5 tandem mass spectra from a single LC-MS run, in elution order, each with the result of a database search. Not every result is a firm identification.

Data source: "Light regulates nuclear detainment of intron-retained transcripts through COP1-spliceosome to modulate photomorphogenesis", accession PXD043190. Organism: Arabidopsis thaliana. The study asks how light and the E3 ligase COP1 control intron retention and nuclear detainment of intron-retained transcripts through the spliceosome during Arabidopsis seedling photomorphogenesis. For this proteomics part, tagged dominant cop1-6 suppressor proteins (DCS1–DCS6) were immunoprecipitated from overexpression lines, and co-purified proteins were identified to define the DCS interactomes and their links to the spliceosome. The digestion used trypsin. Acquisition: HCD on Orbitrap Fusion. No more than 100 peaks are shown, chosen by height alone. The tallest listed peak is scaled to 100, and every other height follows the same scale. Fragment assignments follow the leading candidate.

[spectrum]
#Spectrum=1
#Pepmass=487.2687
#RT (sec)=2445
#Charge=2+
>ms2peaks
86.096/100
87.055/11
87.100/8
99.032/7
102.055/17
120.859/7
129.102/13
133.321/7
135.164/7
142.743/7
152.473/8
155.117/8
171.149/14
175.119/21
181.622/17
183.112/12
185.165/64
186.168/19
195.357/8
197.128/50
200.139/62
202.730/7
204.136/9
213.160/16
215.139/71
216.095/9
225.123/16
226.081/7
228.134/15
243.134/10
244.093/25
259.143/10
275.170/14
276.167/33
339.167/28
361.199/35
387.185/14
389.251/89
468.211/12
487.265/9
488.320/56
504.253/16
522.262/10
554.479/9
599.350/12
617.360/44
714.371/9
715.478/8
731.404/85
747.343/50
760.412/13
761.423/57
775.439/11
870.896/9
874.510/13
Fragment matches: -
Shortlist: unknown
Neutral mass: 972.523 Da

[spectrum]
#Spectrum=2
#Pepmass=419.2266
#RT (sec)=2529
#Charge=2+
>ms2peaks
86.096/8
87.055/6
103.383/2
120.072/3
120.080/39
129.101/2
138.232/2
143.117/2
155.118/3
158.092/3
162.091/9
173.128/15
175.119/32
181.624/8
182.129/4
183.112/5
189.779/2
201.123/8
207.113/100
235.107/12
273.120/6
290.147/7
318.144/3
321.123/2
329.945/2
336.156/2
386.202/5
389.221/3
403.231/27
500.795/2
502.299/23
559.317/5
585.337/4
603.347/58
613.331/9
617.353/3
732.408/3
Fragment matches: 175.119 [y1] | 290.147 [y2] | 403.231 [y3] | 502.299 [y4] | 603.347 [y5] | 235.107 [b2] | 336.156 [b3] | 158.092 [y1-17] | 273.120 [y2-17] | 386.202 [y3-17] | 585.337 [y5-18] | 732.408 [y6-18] | 318.144 [b3-18] | 207.113 [a2] | 173.128 [internal TV-28] | 183.112 [internal TV-18] | 201.123 [internal TV] | 86.096 [immonium L/I] | 120.080 [immonium F]
Shortlist:
* SFTVIDR: probable, 90%
Formula: C37H60N10O12 | Theoretical neutral mass: 836.4392 Da | Explained intensity: 84% | Neutral mass: 836.439 Da

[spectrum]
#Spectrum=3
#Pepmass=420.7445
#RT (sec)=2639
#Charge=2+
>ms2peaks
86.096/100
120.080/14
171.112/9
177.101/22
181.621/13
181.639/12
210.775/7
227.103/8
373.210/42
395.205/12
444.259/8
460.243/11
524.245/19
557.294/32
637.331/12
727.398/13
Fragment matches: 373.210 [y3] | 460.243 [y4] | 557.294 [y5] | 727.398 [y7] | 171.112 [b2] | 227.103 [internal PE] | 86.096 [immonium L/I]
Shortlist:
* LGLPSPEK: probable, 95%
Formula: C38H65N9O12 | Theoretical neutral mass: 839.4753 Da | Explained intensity: 65% | Neutral mass: 839.474 Da

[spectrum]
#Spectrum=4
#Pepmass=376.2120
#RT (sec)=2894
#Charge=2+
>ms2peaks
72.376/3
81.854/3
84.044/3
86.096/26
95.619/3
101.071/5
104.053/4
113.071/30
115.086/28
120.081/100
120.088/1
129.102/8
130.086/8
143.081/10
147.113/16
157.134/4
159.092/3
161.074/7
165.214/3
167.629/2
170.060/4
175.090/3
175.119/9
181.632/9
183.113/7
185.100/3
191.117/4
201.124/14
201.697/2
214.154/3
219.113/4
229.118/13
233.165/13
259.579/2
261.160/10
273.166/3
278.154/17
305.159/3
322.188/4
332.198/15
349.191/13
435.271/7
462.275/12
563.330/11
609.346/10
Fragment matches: 147.113 [y1] | 278.154 [y2] | 349.191 [y3] | 462.275 [y4] | 609.346 [y5] | 143.081 [b2] | 129.102 [y1-18] | 130.086 [y1-17] | 115.086 [a2] | 191.117 [internal AF-28] | 219.113 [internal AF] | 233.165 [internal FL-28] | 261.160 [internal FL] | 332.198 [internal AFL] | 86.096 [immonium L/I] | 104.053 [immonium M] | 120.081 [immonium F]
Shortlist:
* AAFLAMK: probable, 85%
Formula: C35H58N8O8S | Theoretical neutral mass: 750.4098 Da | Explained intensity: 65% | Neutral mass: 750.409 Da

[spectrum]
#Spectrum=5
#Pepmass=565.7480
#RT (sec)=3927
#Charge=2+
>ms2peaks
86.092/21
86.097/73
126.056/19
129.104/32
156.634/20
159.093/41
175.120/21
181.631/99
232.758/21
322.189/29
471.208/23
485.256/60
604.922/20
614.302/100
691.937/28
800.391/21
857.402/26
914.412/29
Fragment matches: 175.120 [y1] | 322.189 [y2] | 485.256 [y3] | 614.302 [y4] | 800.391 [y5] | 857.402 [y6] | 914.412 [y7] | 159.093 [immonium W]
Shortlist:
* ESGGWEYFR: secure, 99%
Formula: C52H67N13O16 | Theoretical neutral mass: 1129.4829 Da | Explained intensity: 48% | Neutral mass: 1129.481 Da